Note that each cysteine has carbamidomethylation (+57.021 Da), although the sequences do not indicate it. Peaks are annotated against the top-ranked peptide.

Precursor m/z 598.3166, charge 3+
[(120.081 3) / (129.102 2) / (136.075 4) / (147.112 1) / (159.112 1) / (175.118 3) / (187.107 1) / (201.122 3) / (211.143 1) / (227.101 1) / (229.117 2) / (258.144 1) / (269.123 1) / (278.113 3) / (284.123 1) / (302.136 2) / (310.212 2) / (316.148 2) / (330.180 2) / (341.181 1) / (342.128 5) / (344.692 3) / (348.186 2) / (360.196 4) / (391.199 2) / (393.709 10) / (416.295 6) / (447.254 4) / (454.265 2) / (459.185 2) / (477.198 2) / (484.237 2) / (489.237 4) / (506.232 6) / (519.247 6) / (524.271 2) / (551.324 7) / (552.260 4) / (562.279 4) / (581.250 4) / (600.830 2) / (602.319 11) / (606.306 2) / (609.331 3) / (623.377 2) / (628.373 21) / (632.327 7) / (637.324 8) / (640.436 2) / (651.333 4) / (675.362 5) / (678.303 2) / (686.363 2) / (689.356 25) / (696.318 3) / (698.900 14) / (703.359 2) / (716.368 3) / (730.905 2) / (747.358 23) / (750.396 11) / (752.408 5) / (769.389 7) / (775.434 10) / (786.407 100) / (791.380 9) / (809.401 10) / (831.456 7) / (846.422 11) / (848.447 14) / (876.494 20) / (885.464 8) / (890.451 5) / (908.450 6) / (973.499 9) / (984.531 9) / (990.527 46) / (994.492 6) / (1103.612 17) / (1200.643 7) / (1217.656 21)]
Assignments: y1 +R at 175.12, y3 +GQ at 360.20, y4 +E at 489.24, y5 +L at 602.32, y6 +S at 689.36, y7 +P at 786.41, y7++ at 393.71, y8 +V at 885.46, y9 +V at 984.53, b3 +VGT at 258.14, b5 +PE at 484.24, b7 +DP at 696.32, b8 +I at 809.40, y7-NH3 at 769.39, b6-H2O at 581.25, b7-H2O at 678.30, b8-H2O at 791.38, b9-H2O at 890.45, a2 at 129.10, internal PIV at 310.21, internal PED at 342.13, internal PEDPI at 552.26, internal PEDPIV at 651.33
Top candidate: VGTPEDPIVVPSLEGQR
How sure: 99%
PTMs: none | Precursor mass error: -4.9 ppm

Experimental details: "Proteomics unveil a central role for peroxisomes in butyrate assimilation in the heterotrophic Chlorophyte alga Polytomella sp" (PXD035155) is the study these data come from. The sample was prepared from Polytomella sp. SAG 198.80. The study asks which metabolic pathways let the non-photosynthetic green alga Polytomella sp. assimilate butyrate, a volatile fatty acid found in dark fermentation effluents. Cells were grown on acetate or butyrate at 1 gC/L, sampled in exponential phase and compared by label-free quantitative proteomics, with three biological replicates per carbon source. Sample details: strain: SAG 198.80; material: cells; medium: HBP medium with butyrate (1 gC/L); time: exponential growth phase. Digestion enzyme: trypsin. Spectra from Q Exactive HF.